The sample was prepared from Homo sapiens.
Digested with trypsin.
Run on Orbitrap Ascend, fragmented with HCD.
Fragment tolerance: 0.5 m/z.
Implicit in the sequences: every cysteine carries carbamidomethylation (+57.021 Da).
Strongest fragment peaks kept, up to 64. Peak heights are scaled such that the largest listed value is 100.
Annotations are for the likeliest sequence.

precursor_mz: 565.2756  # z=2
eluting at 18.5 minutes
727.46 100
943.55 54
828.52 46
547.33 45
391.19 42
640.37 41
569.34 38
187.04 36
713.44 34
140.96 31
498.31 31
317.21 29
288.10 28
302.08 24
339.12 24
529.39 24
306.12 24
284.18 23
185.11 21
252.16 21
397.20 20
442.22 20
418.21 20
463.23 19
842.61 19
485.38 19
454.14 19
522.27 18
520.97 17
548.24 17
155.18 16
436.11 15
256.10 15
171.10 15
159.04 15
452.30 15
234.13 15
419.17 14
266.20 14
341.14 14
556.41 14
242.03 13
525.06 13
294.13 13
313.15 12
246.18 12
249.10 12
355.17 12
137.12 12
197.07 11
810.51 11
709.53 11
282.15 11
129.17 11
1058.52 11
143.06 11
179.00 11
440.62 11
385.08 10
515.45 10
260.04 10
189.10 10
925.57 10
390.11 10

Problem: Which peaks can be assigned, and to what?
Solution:
155.18 → y1 +K(+8.01)
284.18 → y2 +E
397.20 → y3 +I
498.31 → y4 +T
569.34 → y5 +A
640.37 → y6 +A
727.46 → y7 +S
828.52 → y8 +T
943.55 → y9 +D
1058.52 → y10 +D
187.04 → b2 +AD
302.08 → b3 +D
137.12 → y1-H2O
266.20 → y2-H2O
385.08 → b4-H2O
159.04 → a2
556.41 → parent-H2O++

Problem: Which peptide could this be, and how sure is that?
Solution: ADDTSAATIEK(+8.01) (prob. 99%)

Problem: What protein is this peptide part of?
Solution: WW domain-binding protein 11 (WBP11, Q9Y2W2), residues 546 to 556.

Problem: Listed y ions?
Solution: y1, y2, y3, y4, y5, y6, y7, y8, y9 and y10.